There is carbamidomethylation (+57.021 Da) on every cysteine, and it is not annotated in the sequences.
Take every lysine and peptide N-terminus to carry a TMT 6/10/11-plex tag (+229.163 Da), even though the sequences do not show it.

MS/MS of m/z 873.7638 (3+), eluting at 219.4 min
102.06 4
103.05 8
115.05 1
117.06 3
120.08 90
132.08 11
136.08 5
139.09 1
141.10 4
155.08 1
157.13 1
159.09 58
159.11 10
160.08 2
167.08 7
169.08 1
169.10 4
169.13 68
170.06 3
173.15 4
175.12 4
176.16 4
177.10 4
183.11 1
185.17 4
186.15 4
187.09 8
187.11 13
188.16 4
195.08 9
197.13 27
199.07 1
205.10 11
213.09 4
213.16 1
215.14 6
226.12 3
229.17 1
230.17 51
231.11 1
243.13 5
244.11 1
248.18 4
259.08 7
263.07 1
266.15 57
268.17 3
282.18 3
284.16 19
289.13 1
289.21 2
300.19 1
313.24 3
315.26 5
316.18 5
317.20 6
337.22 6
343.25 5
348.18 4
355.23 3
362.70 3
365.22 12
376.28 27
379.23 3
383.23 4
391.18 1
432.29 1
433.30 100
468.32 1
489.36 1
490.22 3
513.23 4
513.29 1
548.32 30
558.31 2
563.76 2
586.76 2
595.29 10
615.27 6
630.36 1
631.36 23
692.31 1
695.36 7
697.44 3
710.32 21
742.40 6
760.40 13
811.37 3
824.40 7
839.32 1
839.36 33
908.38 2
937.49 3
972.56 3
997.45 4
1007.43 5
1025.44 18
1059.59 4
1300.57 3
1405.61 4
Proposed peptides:
1. SYDDEWFGAPVSVLEM[Oxidation]DGK (99%)
Modified residues: oxidation on M16
Molecular formula: C112[13C]8H177N23[15N]2O38S
Monoisotopic mass: 2618.2616 Da
Error: +3.0 ppm
Share of listed intensity explained: 81%
Bonds covered: 12 of 18
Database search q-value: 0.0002
Neutral mass: 2618.270 Da
Order not shown by the fragments: Y2-D3, F7-A9, P10-V13
Assigned peaks: 102.06 is E immonium, 120.08 is F immonium, 136.08 is Y immonium, 141.10 is int. AP-28, 159.09 is W immonium, 159.11 is int. VS-28, 169.10 is int. AP, 169.13 is int. PV-28, 177.10 is int. FG-28, 185.17 is int. VL-28, 187.11 is int. VS, 197.13 is int. PV, 205.10 is int. FG, 213.16 is int. VL, 215.14 is int. LE-28, 226.12 is int. GAP, 230.17 is whole tag, 243.13 is int. LE, 263.07 is int. M[Oxidation]D, 266.15 is y3-17^2+, 268.17 is int. APV, 282.18 is int. SVL-18, 284.16 is int. PVS, 289.21 is a1, 300.19 is int. SVL, 316.18 is y4-64^2+, 317.20 is b1, 348.18 is y4^2+, 376.28 is y1, 383.23 is int. PVSV, 391.18 is int. WFG, 433.30 is y2, 548.32 is y3, 595.29 is b3, 631.36 is y4-64, 692.31 is b4-18, 695.36 is y4, 710.32 is b4, 760.40 is y5-64, 811.37 is a5, 824.40 is y5, 839.36 is b5, 937.49 is y6, 972.56 is y7-64, 997.45 is a6, 1007.43 is b6-18, 1025.44 is b6, 1059.59 is y8-64, 1300.57 is b9

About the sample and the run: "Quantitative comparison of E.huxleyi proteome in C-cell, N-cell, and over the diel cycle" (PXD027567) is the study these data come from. The analysed material came from Emiliania huxleyi. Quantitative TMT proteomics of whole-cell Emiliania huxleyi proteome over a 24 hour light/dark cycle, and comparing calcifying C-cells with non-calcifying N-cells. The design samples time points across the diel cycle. Proteins were digested with trypsin. MS/MS on Q Exactive HF, fragmentation by HCD.